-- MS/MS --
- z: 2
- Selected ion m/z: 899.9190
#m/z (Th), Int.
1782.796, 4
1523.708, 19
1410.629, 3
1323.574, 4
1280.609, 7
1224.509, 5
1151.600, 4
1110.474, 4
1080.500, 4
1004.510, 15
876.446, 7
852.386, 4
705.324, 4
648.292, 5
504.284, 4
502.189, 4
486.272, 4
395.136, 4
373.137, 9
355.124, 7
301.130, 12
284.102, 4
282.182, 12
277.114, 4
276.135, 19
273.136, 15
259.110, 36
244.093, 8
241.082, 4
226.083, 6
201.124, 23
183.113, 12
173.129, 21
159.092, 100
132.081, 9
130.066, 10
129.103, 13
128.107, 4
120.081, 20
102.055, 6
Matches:
1. VTVGFKEDQFEENWA, 0.99
Modified residues: none | Calculated monoisotopic mass: 1797.8210 Da | Matched intensity: 71% | Bonds covered: 6 of 14 | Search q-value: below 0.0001 | Protein: Uncharacterized protein YusI (yusI, O32175) | Species: Bacillus subtilis
Ion assignments: E immonium (102.055); F immonium (120.081); W immonium (159.092); a2 (173.129); b2-H2O (183.113); b2 (201.124); int(DQ) (244.093); int(NW-CO) (273.136); y2 (276.135); b3-H2O (282.182); int(NW) (301.130); int(EDQ-H2O) (355.124); int(EDQ) (373.137); b5-H2O (486.272); y4-NH3 (502.189); b5 (504.284); b8 (876.446); b9 (1004.510); b11 (1280.609); b13 (1523.708)

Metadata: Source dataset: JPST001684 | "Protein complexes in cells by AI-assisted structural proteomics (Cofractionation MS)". The biological source of the sample is Bacillus subtilis subsp. subtilis str. 168. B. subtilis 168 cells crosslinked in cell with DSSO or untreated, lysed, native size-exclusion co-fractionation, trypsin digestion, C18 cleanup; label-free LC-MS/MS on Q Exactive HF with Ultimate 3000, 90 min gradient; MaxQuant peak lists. Digested with trypsin.